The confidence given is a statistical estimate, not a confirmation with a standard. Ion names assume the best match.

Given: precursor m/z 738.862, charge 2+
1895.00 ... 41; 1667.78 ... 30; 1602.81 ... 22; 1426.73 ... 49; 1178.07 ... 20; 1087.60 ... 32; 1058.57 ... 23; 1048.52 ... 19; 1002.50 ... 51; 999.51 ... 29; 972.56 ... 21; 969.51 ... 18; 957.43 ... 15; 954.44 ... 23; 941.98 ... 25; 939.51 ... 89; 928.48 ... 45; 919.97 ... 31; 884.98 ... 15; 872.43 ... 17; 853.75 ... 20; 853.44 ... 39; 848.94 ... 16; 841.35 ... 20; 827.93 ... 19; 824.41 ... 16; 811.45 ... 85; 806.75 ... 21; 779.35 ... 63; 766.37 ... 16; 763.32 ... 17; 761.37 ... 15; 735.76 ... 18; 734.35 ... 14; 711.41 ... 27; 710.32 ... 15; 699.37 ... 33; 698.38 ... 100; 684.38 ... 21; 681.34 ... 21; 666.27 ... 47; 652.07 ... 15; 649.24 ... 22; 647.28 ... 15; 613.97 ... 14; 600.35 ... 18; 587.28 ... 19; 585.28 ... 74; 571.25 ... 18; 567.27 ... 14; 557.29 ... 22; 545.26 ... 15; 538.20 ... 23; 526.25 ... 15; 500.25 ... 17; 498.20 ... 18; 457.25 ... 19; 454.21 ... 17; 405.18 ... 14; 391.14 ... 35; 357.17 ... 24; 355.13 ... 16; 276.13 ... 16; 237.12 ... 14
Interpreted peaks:
int VQE	357.17
y3	391.14
y4	538.20
a5	557.29
b5-H2O	567.27
b5	585.28
y5-NH3	649.24
y5	666.27
b6-NH3	681.34
b6	698.38
y6	779.35
b7	811.45
b8	939.51
Shortlist:
- EVVQEILQFQED [85%]
- another sequence or form [15%]
Chemical formula: C65H101N15O24
Bonds covered: 5 of 11
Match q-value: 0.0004
Protein match: Periplakin (PPL, O60437)
Location: 1290-1301
Measured neutral mass: 1475.709 Da
Cleavage: one end was not made by the enzyme
Order not fixed by the main ion series: E1-E5, Q10-D12

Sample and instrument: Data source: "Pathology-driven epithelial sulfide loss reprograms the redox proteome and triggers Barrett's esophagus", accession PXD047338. Derived from Homo sapiens. The sample: material: esophageal biopsy. enzyme=trypsin. MS instrument: timsTOF Pro 2.